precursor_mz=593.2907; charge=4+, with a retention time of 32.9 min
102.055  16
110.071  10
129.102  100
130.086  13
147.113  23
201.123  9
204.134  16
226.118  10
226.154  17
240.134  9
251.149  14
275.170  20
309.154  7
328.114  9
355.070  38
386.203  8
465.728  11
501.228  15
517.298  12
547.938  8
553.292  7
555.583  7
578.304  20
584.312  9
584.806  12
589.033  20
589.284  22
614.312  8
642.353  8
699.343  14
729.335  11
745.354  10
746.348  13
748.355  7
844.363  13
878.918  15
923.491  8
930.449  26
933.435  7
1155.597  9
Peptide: KEQDIDDENKPKPNSDLEAGK, probability 0.99
Mods: none
Chemical formula: C98H160N28O40
Calculated monoisotopic mass: 2369.1347 Da
Explained intensity: 68%
Backbone bonds with an ion: 12 of 20
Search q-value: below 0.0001
Precursor neutral mass: 2369.134 Da
Ions assigned:
102.055  16 imm(E)
110.071  10 ?
129.102  100 y1-H2O
130.086  13 y1-NH3
147.113  23 y1
201.123  9 ?
204.134  16 y2
226.118  10 ?
226.154  17 int(KP)
240.134  9 b2-H2O
251.149  14 ?
275.170  20 y3
309.154  7 ?
328.114  9 ?
355.070  38 ?
386.203  8 b3
465.728  11 y9(2+)
501.228  15 b4
517.298  12 y5
547.938  8 y15(3+)
553.292  7 ?
555.583  7 ?
578.304  20 y11(2+)
584.312  9 ?
584.806  12 ?
589.033  20 precursor-NH3(4+)
589.284  22 precursor-NH3(4+) isotope
614.312  8 b5
642.353  8 y12(2+)
699.343  14 ?
729.335  11 b6
745.354  10 ?
746.348  13 ?
748.355  7 ?
844.363  13 b7
878.918  15 y16(2+)
923.491  8 ?
930.449  26 y9
933.435  7 ?
1155.597  9 y11

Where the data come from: Species in the dataset: Mus musculus and Rattus norvegicus. Recorded for this sample: material: brain membrane fraction; treatment: none (input membranes); method: Q Exactive HF-X, HCD top25. The proteins underwent trypsin digestion. Fragmentation: HCD.